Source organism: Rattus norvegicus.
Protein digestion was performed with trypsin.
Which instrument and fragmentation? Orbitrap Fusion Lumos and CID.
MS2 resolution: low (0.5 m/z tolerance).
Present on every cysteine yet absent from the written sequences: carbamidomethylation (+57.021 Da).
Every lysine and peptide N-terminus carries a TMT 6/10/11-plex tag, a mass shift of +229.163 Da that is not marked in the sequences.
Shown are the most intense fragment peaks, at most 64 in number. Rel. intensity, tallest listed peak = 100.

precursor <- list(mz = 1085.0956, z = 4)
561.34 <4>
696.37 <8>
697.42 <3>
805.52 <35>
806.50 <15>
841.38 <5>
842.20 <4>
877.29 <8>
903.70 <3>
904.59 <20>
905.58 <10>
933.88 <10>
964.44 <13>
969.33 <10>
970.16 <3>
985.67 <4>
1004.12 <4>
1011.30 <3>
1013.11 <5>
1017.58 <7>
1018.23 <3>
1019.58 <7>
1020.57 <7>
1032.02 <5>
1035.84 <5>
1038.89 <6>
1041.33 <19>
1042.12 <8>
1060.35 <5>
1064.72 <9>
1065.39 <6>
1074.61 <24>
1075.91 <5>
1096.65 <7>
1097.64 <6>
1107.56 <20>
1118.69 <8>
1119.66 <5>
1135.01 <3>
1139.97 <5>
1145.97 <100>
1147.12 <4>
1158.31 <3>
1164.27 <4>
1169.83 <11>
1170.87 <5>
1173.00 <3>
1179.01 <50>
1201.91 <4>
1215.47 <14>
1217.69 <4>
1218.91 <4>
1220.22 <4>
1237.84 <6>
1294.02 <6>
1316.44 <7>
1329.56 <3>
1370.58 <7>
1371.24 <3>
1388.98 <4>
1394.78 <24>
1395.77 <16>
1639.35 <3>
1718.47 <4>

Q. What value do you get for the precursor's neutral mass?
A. Take the m/z, subtract 1.00728, multiply what remains by 4, and you get 4336.353 Da.

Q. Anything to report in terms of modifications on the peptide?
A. None.

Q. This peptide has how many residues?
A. Peptide length = 32 residues.

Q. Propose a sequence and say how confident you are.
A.
1. YSTDVSVDEVKALASLMTYKCAVVDVPFGGAK (prob. 0.99)

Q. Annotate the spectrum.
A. y4 (561.34); b4 (696.37); b4 13C (697.42); y6 (805.52); y6 13C (806.50); y13 2+ (903.70); y7 (904.59); y7 13C (905.58); b13 2+ (933.88); b14 2+ (969.33); y8 (1019.58); b22 3+ (1041.33); b8 (1096.65); b8 13C (1097.64); y9 (1118.69); y9 13C (1119.66); y10 (1217.69)

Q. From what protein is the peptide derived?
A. Glutamate dehydrogenase 1, mitochondrial (Glud1, P10860), residues 152 to 183.